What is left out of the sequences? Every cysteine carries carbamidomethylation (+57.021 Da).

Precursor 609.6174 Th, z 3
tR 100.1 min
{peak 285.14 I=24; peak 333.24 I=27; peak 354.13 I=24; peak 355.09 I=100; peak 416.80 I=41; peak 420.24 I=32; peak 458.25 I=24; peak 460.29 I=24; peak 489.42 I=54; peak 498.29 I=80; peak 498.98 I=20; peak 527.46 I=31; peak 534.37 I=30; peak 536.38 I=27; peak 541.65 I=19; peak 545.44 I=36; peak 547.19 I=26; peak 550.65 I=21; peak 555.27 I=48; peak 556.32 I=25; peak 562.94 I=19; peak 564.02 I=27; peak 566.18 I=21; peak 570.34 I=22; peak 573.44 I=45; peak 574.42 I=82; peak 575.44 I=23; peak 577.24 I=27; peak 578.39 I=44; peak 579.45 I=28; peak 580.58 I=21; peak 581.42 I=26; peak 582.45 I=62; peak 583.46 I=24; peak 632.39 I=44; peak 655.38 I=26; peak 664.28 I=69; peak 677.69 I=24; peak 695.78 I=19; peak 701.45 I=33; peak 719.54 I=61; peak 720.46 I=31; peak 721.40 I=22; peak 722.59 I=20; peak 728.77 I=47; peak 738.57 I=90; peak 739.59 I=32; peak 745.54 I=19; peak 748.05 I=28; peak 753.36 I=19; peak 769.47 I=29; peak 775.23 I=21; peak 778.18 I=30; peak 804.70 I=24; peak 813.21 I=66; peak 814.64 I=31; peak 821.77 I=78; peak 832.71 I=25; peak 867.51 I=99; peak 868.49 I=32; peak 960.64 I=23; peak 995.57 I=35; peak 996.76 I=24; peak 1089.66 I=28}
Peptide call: GQSVEMSIQEFGNSWK [0.99]
Mods: none | Molecular formula: C79H119N21O27S | Monoisotopic mass: 1825.8305 Da | Precursor error: -0.1 ppm | Share of listed intensity explained: 46% | Backbone bonds with an ion: 12 of 15 | Observed mass: 1825.830 Da | Order taken from the database: G1-Q2, F11-G12, W15-K16
Explained peaks: 333.24: y(2); 416.80: b(8)++; 420.24: y(3); 498.29: y(8)++; 534.37: y(4); 536.38: b(10)-H2O++; 545.44: b(10)++; 555.27: y(9)++; 632.39: b(6); 664.28: y(11)++; 719.54: b(7); 720.46: b(7) iso1; 728.77: y(12)++; 738.57: y(6); 739.59: y(6) iso1; 748.05: b(14)++; 778.18: y(13)++; 821.77: y(14)++; 867.51: y(7); 868.49: y(7) iso1; 960.64: b(9); 995.57: y(8); 996.76: y(8) iso1; 1089.66: b(10)

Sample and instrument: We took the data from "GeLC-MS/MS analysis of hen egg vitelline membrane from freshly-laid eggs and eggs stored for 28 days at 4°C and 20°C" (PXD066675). Sample species: Gallus gallus. The study asks how the proteome of the hen egg vitelline membrane changes during 28 days of egg storage at 4 °C and at 20 °C. Membranes from freshly laid eggs and from stored eggs were pooled (six pools of four eggs per condition) and analysed by label-free GeLC-MS/MS in technical triplicate. The peptides come from proteins digested with trypsin. Instrument for these spectra: LTQ Orbitrap Velos. Fragment tolerance: 0.5 m/z.